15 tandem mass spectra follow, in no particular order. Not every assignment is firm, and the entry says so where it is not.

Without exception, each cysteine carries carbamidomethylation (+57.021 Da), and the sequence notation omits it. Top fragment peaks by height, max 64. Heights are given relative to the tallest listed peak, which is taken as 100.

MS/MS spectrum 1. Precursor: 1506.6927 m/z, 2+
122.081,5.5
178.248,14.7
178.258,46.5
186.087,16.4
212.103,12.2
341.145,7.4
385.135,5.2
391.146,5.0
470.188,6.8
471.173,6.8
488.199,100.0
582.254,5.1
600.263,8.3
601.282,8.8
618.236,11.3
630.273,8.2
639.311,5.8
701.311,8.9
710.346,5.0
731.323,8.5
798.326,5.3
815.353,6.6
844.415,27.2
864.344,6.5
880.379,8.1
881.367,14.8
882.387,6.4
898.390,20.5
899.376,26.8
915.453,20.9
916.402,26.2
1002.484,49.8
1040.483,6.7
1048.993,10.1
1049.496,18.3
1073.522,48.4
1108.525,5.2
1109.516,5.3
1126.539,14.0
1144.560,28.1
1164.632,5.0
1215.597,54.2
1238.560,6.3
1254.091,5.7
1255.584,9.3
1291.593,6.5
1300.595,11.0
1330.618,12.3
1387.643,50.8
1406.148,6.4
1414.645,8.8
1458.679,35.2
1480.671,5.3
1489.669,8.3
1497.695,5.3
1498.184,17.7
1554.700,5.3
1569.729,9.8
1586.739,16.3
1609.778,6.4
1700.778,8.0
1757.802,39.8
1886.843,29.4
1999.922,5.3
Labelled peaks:
391.146 y3 +NEE
488.199 y4 +P
601.282 y5 +L
844.415 y7 +RS
915.453 y8 +A
1002.484 y9 +S
1073.522 y10 +A
1144.560 y11 +A
1215.597 y12 +A
1330.618 y13 +D
1387.643 y14 +G
1458.679 y15 +A
1586.739 y16 +Q
1700.778 y17 +N
1757.802 y18 +G
1886.843 y19 +E
1999.922 y20 +I
1048.993 y21^2+ +P
186.087 b2 +GQ
600.263 b6
701.311 b7 +T
815.353 b8 +N
916.402 b9 +T
1126.539 b11 +PI
1255.584 b12 +E
1554.700 b15 +GNQ
470.188 y4-H2O
471.173 y4-NH3
1040.483 y21-NH3^2+
1291.593 y26-NH3^2+
582.254 b6-H2O
798.326 b8-NH3
898.390 b9-H2O
899.376 b9-NH3
1108.525 b11-H2O
1109.516 b11-NH3
1238.560 b12-NH3
1254.091 b26-H2O^2+
1497.695 precursor-H2O^2+
1498.184 precursor-NH3^2+
212.103 int. PN
341.145 int. PNE
639.311 int. PIEGNQ
1049.496 y21^2+ M+1
Peptide call: GQLN[+0.9840]GETNTPIEGNQAGDAAASARSLPNEE [strong, 90%]
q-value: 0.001
Protein match: Protein SON (SON, P18583)
Organism: Homo sapiens
Measured neutral mass: 3011.371 Da

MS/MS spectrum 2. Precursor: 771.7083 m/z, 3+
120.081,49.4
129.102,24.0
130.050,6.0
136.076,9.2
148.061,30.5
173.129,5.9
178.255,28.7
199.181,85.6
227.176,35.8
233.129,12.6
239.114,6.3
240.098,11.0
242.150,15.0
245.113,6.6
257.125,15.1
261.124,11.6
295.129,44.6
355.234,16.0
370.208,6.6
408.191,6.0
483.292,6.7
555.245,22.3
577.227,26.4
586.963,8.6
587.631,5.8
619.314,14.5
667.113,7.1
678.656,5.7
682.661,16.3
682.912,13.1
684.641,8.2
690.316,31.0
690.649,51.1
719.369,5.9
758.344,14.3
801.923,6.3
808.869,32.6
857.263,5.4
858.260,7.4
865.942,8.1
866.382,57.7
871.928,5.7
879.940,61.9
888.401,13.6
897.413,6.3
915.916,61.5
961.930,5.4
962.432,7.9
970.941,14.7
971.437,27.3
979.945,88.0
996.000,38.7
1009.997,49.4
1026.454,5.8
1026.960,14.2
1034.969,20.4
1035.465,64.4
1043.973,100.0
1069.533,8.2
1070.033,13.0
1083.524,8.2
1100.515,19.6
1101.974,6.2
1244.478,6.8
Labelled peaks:
148.061 y1 +E
295.129 y2 +F
555.245 y4 +PY
758.344 y12^2+
808.869 y13^2+ +T
866.382 y14^2+ +D
915.916 y15^2+ +V
979.945 y16^2+ +Q
1043.973 y17^2+ +Q
1100.515 y18^2+ +L
227.176 b2 +LL
355.234 b3 +Q
483.292 b4 +Q
879.940 b15^2+
1009.997 b17^2+ +PY
1083.524 b18^2+ +F
130.050 y1-H2O
970.941 y16-H2O^2+
971.437 y16-NH3^2+
1034.969 y17-H2O^2+
1035.465 y17-NH3^2+
199.181 a2
233.129 int. PY-CO
239.114 int. TH
242.150 int. LQ
257.125 int. QQ
261.124 int. PY
370.208 int. LQQ
408.191 int. PYF
120.081 F immonium
136.076 Y immonium
Peptide call: LLQQVDTSTRTHNLEPYFE + a sodium ion in place of a proton (+21.982 Da) (site open) [strong, 90%]
Protein match: Keratin, type II cytoskeletal 1 (KRT1, P04264)
Organism: Homo sapiens
Measured neutral mass: 2312.103 Da

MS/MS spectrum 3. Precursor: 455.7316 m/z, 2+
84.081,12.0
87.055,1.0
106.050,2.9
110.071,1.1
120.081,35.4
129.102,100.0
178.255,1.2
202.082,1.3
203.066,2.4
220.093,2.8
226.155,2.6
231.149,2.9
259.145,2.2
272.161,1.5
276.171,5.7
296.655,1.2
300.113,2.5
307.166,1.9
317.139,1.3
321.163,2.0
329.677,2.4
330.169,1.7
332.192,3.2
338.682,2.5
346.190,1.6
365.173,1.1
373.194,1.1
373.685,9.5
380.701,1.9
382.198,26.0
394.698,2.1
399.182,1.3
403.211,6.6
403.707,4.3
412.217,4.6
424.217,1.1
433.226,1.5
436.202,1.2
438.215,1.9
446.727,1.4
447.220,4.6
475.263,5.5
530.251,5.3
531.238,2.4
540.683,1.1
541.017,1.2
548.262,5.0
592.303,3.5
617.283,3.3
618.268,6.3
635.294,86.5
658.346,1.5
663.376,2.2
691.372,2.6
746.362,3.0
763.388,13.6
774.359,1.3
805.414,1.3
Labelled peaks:
106.050 y1 +S
220.093 y2 +N
475.263 y4 +RV
635.294 y5 +C
763.388 y6 +K
382.198 y6^2+
276.171 b2 +FK
436.202 b3 +C
592.303 b4 +R
296.655 b4^2+
691.372 b5 +V
346.190 b5^2+
805.414 b6 +N
403.211 b6^2+
202.082 y2-H2O
203.066 y2-NH3
617.283 y5-H2O
618.268 y5-NH3
746.362 y6-NH3
373.194 y6-H2O^2+
373.685 y6-NH3^2+
259.145 b2-NH3
394.698 b6-NH3^2+
663.376 a5
446.727 precursor-H2O^2+
447.220 precursor-NH3^2+
317.139 int. CR
530.251 int. CRVN
84.081 K-NH3 immonium
87.055 N immonium
120.081 F immonium
Peptide call: FKCRVNS [very strong, 99%]
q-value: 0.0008
Measured neutral mass: 909.449 Da
Peptide ends: one end was not made by the enzyme

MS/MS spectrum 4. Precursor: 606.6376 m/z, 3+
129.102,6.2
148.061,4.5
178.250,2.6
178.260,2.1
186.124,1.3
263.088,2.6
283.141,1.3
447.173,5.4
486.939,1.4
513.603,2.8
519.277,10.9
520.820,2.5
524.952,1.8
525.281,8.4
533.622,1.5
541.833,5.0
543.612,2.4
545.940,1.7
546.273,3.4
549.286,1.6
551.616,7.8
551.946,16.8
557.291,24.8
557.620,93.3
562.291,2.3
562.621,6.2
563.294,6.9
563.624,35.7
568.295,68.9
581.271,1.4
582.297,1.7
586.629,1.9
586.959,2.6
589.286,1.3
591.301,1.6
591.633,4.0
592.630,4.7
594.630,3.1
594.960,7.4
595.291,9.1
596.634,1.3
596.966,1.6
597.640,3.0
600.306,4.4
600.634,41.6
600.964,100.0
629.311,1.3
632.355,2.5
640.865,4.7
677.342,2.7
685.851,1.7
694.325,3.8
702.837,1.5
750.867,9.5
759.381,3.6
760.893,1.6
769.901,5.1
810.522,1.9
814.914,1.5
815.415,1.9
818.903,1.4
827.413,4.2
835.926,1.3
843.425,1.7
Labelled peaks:
148.061 y1 +E
263.088 y2 +D
447.173 y4 +PS
581.271 y9^2+
702.837 y11^2+ +SR
759.381 y12^2+ +I
549.286 y13^3+ +K
568.295 y14^3+ +G
541.833 b9^2+
835.926 b14^2+
694.325 y11-NH3^2+
750.867 y12-NH3^2+
814.914 y13-NH3^2+
843.425 y14-NH3^2+
283.141 b3-H2O
769.901 b13-NH3^2+
827.413 b14-NH3^2+
600.634 precursor-H2O^3+
600.964 precursor-NH3^3+
815.415 y13-NH3^2+ M+1
Peptide call: N[+0.9840]GKISRLRRECPSDE [strong, 85%]
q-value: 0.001
Protein match: Ubiquitin-ribosomal protein eS31 fusion protein (RPS27A, P62979)
Organism: Homo sapiens
Measured neutral mass: 1816.891 Da

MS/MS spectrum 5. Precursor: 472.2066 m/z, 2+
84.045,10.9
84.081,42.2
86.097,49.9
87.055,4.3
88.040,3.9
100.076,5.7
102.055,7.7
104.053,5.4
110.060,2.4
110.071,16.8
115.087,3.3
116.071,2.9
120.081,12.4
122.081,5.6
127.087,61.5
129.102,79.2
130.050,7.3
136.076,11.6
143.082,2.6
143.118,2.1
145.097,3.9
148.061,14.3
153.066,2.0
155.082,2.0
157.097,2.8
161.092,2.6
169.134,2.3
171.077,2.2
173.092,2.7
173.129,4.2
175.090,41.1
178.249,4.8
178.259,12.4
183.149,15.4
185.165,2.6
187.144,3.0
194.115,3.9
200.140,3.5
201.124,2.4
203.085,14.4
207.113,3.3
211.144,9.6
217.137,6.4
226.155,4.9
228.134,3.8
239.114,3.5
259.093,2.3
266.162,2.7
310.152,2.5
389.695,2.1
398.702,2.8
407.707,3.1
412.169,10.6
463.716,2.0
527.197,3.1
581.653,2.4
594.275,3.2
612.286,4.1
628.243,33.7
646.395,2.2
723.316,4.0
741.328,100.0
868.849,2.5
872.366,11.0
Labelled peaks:
148.061 y1 +E
412.169 y3 +LE[+21.9819]
527.197 y4 +D
628.243 y5 +T
741.328 y6 +I
872.366 y7 +M
203.085 b2 +AM
130.050 y1-H2O
723.316 y6-H2O
175.090 a2
84.045 E-H2O immonium
86.097 L/I immonium
88.040 D immonium
102.055 E immonium
104.053 M immonium
Peptide call: AMITDLEE + a sodium ion in place of a proton (+21.982 Da) (site open) [strong, 90%]
Protein match: Myosin-9 (MYH9, P35579)
Organism: Homo sapiens
Measured neutral mass: 942.399 Da

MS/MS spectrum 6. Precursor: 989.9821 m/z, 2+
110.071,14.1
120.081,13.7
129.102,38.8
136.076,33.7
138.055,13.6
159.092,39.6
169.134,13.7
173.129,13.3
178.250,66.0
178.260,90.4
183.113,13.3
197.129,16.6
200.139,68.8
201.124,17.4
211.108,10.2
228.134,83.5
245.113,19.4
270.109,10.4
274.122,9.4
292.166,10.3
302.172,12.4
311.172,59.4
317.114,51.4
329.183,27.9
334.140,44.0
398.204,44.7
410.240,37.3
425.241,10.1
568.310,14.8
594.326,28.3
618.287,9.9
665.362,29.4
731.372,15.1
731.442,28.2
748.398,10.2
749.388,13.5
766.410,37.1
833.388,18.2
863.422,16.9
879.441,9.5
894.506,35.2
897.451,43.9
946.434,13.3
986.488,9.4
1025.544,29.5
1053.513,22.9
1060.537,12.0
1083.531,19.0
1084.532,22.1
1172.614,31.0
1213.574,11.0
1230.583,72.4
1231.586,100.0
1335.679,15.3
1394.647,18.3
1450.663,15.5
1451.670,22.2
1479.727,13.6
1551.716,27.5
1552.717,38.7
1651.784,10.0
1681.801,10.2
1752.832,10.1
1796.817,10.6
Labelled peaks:
334.140 y2 +WE
833.388 y7
1230.583 y11
1450.663 y13 +GY
1551.716 y14 +T
228.134 b2 +NI
329.183 b3 +T
749.388 b7
211.108 b2-NH3
311.172 b3-H2O
410.240 b4-H2O
568.310 b6-H2O
731.372 b7-H2O
200.139 a2
270.109 int. PGD
302.172 int. TVT
398.204 int. PGDK
594.326 int. PGDKPV
136.076 Y immonium
159.092 W immonium
1231.586 y11 M+1
1451.670 y13 M+1
1552.717 y14 M+1
Peptide call: NITVTGYPGDKPVATMWE [strong, 90%]
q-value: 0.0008
Protein match: Glutamyl endopeptidase (sspA, P0C1U8)
Organism: Staphylococcus aureus
Measured neutral mass: 1977.950 Da
Peptide ends: one end was not made by the enzyme

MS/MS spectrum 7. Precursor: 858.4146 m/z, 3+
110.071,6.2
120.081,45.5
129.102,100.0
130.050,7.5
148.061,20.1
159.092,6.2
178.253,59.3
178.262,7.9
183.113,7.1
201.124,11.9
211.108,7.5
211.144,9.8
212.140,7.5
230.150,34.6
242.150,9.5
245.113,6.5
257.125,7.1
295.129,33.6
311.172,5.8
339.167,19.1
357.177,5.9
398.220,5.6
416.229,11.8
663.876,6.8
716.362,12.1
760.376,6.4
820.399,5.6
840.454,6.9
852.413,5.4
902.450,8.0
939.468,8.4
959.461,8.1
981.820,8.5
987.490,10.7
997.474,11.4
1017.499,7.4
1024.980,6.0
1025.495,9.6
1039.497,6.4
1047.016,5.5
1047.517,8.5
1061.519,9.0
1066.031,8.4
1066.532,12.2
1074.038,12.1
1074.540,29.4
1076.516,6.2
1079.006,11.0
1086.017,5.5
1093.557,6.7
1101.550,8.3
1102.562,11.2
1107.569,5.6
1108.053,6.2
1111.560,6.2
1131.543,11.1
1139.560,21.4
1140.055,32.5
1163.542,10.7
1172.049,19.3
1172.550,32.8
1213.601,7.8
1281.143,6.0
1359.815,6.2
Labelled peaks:
148.061 y1 +E
295.129 y2 +F
1079.006 y18^2+
1172.049 y19^2+ +W
230.150 b2 +TK
416.229 b3 +W
1074.038 b18^2+
1139.560 b19^2+ +M
130.050 y1-H2O
1140.055 y19-CH4SO^2+
1163.542 y19-NH3^2+
212.140 b2-H2O
398.220 b3-H2O
840.454 b7-NH3
852.413 precursor-NH3^3+
120.081 F immonium
159.092 W immonium
1074.540 b18^2+ M+1
1172.550 y19^2+ M+1
Peptide call: TKWSLLQQQKTARSNM[+15.9949]DNMFE selected as M+1 [moderate, 80%]; alternatively TKWSLLQQQKTARSNMDNM[+15.9949]FE selected as M+1 [very weak, 10%]
Protein match: Keratin, type II cytoskeletal 8 (KRT8, P05787)
Organism: Homo sapiens
Measured neutral mass: 2572.222 Da (M+1 peak)

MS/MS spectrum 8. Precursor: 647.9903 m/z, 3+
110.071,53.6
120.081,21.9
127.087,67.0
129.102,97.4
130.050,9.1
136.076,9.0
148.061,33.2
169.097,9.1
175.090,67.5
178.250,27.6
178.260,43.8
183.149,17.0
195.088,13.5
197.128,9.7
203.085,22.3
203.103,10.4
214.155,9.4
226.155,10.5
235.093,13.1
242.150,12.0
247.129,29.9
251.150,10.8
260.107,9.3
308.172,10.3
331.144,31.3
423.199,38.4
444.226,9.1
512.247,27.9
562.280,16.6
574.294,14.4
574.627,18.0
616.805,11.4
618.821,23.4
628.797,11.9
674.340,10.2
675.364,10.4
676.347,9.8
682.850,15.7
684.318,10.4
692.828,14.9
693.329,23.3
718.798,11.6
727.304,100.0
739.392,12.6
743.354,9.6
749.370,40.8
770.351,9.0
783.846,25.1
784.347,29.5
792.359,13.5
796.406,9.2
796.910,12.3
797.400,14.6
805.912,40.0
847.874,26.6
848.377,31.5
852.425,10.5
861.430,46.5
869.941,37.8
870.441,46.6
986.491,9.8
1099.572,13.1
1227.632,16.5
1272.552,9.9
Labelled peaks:
148.061 y1 +E
512.247 y4 +HLN
870.441 y8
628.797 y11^2+ +DRD
692.828 y12^2+ +Q
749.370 y13^2+ +L
805.912 y14^2+ +L
869.941 y15^2+ +Q
203.085 b2 +AM
331.144 b3 +Q
444.226 b4 +L
130.050 y1-H2O
852.425 y8-H2O
562.280 y10-H2O^2+
684.318 y12-NH3^2+
796.910 y14-H2O^2+
797.400 y14-NH3^2+
861.430 y15-NH3^2+
175.090 a2
110.071 H immonium
693.329 y12^2+ M+1
Peptide call: AMQLLQDRDTGTVHLNE selected as M+1 [very strong, 99%]
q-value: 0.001
Protein match: Pre-rRNA-processing protein TSR1 homolog (TSR1, Q2NL82)
Organism: Homo sapiens
Measured neutral mass: 1940.949 Da (M+1 peak)

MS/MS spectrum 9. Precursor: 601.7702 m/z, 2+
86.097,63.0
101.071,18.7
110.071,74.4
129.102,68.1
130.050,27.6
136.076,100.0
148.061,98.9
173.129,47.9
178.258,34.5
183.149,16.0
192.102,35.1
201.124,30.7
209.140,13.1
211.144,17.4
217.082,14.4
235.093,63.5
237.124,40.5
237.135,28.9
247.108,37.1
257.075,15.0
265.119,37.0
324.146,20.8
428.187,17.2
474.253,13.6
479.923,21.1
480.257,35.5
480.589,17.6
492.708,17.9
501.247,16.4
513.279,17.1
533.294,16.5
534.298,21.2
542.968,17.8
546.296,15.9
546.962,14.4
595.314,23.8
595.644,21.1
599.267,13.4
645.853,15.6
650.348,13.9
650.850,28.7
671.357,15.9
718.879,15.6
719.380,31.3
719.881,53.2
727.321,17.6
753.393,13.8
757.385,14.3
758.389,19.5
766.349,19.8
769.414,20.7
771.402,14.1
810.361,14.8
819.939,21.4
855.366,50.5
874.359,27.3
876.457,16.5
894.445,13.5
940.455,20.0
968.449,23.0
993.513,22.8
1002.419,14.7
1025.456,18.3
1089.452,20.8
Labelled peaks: no ion series assigned
Peptide call: unidentified
Measured neutral mass: 1201.526 Da

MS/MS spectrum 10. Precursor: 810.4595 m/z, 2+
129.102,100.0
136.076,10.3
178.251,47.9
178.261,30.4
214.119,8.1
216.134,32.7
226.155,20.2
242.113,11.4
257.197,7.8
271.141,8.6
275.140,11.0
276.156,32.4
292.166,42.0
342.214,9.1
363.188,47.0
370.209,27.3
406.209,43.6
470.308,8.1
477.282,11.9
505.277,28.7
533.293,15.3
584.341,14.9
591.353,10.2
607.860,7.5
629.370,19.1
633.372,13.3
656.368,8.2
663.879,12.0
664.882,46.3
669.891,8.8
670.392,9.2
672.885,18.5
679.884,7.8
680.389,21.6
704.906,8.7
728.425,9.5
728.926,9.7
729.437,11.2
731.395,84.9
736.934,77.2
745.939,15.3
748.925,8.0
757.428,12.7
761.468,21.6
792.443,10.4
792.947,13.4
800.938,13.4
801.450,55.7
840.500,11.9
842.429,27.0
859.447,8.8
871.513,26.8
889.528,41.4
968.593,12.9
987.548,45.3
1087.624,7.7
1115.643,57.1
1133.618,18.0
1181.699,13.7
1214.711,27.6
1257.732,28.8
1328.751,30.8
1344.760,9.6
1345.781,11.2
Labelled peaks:
276.156 y2 +KE
363.188 y3 +S
533.293 y5 +GL
731.395 y7 +PT
859.447 y8 +Q
987.548 y9 +K
1115.643 y10 +K
1214.711 y11 +V
607.860 y11^2+
1328.751 y12 +N
664.882 y12^2+
728.926 y13^2+ +K
292.166 b2 +YK
406.209 b3 +N
505.277 b4 +V
633.372 b5 +K
761.468 b6 +K
889.528 b7 +Q
1087.624 b9 +PT
1257.732 b11 +GL
629.370 b11^2+
1344.760 b12 +S
672.885 b12^2+
736.934 b13^2+ +K
842.429 y8-NH3
656.368 y12-NH3^2+
275.140 b2-NH3
871.513 b7-H2O
663.879 b12-H2O^2+
728.425 b13-NH3^2+
477.282 a4
801.450 precursor-H2O^2+
214.119 int. NV
216.134 int. SK
257.197 int. KK
342.214 int. KNV
470.308 int. KNVK
584.341 int. PTGLSK
136.076 Y immonium
Peptide call: YKNVKKQPTGLSKE [very strong, 99%]
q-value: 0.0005
Protein match: Multiple myeloma tumor-associated protein 2 (MMTAG2, Q9BU76)
Organism: Homo sapiens
Measured neutral mass: 1618.904 Da
Peptide ends: one end was not made by the enzyme

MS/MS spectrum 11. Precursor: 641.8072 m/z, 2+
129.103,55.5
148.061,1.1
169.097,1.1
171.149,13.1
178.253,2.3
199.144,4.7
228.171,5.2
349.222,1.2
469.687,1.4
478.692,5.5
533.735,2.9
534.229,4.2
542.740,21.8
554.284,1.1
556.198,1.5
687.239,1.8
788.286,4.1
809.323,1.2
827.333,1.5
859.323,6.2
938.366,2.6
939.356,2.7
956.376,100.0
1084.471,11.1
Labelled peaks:
556.198 y5
687.239 y6 +M
788.286 y7 +T
859.323 y8 +A
956.376 y9 +P
1084.471 y10 +K
542.740 y10^2+
199.144 b2 +VV
938.366 y9-H2O
939.356 y9-NH3
533.735 y10-H2O^2+
534.229 y10-NH3^2+
171.149 a2
169.097 int. PA
228.171 int. VK
Peptide call: VVKPATMSNNAE and a sodium ion in place of a proton (+21.982 Da), position not fixed by the fragments [strong, 90%]
Protein match: Glutamyl endopeptidase (sspA, P0C1U8)
Organism: Staphylococcus aureus
Measured neutral mass: 1281.600 Da

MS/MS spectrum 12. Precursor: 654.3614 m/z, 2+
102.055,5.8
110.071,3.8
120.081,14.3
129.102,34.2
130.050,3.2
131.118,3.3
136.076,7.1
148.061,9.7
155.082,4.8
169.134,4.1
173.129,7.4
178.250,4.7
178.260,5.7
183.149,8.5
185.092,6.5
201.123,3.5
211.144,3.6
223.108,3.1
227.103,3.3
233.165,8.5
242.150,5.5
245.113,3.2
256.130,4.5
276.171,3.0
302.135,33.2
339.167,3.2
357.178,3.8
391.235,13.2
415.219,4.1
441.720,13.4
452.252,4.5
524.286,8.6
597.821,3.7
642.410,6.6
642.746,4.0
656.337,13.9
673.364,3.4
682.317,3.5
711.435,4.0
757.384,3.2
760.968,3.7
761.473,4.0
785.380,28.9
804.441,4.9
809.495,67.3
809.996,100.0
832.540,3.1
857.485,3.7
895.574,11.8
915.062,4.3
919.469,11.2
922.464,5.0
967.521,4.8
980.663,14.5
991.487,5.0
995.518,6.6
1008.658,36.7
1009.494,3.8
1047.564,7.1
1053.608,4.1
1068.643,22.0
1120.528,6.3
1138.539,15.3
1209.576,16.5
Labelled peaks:
391.235 y3 +PFK
804.441 y6 +WNI
919.469 y7 +D
1047.564 y8 +K
524.286 y8^2+
597.821 y9^2+ +F
129.102 y1-H2O
276.171 y2-H2O
233.165 a2
120.081 F immonium
Peptide call: LFKDWNIPFK [strong, 90%]
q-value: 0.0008
Protein match: MKI67 FHA domain-interacting nucleolar phosphoprotein (NIFK, Q9BYG3)
Organism: Homo sapiens
Measured neutral mass: 1306.708 Da
Peptide ends: one end was not made by the enzyme

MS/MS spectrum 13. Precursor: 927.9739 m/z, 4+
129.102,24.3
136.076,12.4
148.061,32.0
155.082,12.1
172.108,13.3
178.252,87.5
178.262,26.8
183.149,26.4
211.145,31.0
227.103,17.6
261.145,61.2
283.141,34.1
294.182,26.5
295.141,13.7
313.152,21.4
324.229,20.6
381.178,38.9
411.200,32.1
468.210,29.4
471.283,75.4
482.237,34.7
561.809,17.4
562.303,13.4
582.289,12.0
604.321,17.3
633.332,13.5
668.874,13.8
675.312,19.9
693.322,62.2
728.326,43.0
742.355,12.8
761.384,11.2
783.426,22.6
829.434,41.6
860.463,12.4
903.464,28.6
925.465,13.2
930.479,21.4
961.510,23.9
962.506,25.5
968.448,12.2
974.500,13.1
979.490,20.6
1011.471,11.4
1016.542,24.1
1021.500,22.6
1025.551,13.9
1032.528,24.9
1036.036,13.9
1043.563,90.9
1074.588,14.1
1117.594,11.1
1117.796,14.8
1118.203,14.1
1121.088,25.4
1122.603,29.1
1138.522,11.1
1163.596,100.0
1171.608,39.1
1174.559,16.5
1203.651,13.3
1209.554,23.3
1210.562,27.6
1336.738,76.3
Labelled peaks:
148.061 y1 +E
261.145 y2 +L
471.283 y4 +PL
783.426 y7 +PSQ
1163.596 y11
930.479 b9
1043.563 b10 +L
1336.738 b13 +PPV
668.874 b13^2+
1032.528 b20^2+
294.182 b3-H2O
1025.551 b10-H2O
1122.603 b11-H2O
561.809 b11-H2O^2+
562.303 b11-NH3^2+
829.434 b17-NH3^2+
283.141 int. PGQ
295.141 int. PSQ-H2O
313.152 int. PSQ
324.229 int. PLL
381.178 int. PGPE
411.200 int. PGQQ
468.210 int. PGSPE
482.237 int. PGQQA
604.321 int. PQHQL
136.076 Y immonium
Peptide call: LTPGAPQHQLPPVPGSPEPYPGQQAPGPEPSQPLLE selected as M+1 [strong, 90%]
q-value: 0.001
Protein match: Coiled-coil domain-containing protein 86 (CCDC86, Q9H6F5)
Organism: Homo sapiens
Measured neutral mass: 3707.866 Da (M+1 peak)

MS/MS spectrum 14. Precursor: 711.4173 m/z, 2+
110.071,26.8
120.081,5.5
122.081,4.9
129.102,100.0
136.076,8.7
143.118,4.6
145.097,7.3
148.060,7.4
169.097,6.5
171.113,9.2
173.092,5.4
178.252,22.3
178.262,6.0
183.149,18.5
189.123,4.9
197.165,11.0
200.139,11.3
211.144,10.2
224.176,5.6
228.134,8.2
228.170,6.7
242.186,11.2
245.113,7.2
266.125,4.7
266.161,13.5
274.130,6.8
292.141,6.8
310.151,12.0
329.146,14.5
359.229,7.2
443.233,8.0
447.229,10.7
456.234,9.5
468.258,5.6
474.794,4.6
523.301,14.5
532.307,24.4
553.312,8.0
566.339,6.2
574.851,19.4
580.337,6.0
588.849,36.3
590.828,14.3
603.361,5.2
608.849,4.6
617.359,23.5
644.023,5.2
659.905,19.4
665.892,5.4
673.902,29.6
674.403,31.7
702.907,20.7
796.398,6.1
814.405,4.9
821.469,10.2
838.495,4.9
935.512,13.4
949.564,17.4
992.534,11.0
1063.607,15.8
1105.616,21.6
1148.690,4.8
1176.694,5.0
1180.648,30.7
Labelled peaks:
189.123 y2 +LG
359.229 y4 +IG
1180.648 y10
590.828 y10^2+
242.186 b2 +KL
821.469 b6
949.564 b7 +K
1063.607 b8 +N
532.307 b8^2+
1176.694 b9 +I
588.849 b9^2+
617.359 b10^2+ +G
673.902 b11^2+ +L
171.113 y2-H2O
228.134 y3-H2O
224.176 b2-H2O
523.301 b8-H2O^2+
580.337 b9-NH3^2+
608.849 b10-NH3^2+
1148.690 a9
702.907 precursor-NH3^2+
136.076 Y immonium
674.403 b11^2+ M+1
Peptide call: KLPRYYKNIGLG [very strong, 99%]
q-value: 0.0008
Protein match: Small ribosomal subunit protein uS17 (RPS11, P62280)
Organism: Homo sapiens
Measured neutral mass: 1420.820 Da
Peptide ends: one end was not made by the enzyme

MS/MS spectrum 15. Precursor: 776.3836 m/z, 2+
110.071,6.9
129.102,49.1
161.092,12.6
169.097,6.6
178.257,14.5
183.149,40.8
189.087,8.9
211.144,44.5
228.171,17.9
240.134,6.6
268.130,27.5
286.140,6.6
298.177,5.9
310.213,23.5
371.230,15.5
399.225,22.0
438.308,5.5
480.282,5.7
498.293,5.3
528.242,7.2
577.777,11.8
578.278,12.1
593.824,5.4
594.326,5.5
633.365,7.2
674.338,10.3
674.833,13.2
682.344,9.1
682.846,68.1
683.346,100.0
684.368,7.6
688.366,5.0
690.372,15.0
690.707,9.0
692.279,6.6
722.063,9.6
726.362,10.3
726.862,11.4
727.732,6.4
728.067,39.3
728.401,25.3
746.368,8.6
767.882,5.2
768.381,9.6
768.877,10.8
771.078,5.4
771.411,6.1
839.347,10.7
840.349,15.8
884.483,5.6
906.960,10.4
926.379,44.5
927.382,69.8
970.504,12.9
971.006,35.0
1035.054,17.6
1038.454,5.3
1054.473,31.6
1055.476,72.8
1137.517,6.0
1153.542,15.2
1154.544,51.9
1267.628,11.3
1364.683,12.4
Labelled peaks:
692.279 y5
839.347 y6 +F
926.379 y7 +S
1054.473 y8 +K
1153.542 y9 +V
682.344 y11^2+ +PI
189.087 b2 +TS
286.140 b3 +P
399.225 b4 +I
498.293 b5 +V
268.130 b3-H2O
480.282 b5-H2O
161.092 a2
371.230 a4
Peptide call: TSPIVKSFNRNEC [very strong, 99%]
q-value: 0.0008
Measured neutral mass: 1550.753 Da
Peptide ends: one end was not made by the enzyme

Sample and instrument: The biological source of the sample is Homo sapiens. The study examines how ACAD10 and ACAD11 metabolize 4-hydroxy fatty acids and how ACAD10 is internally cleaved during maturation. This dataset contains proteomic analysis of HA-tagged ACAD10 pulled down from HepG2 cells, used to map the internal cleavage site of ACAD10 by searching with trypsin or GluC (semi-specific) digestion settings. Sample conditions: material: cell lysate affinity pull-down; extract: anti-HA pull-down. The proteins were cleaved with Glu-C. Acquired on Orbitrap Fusion Lumos with HCD.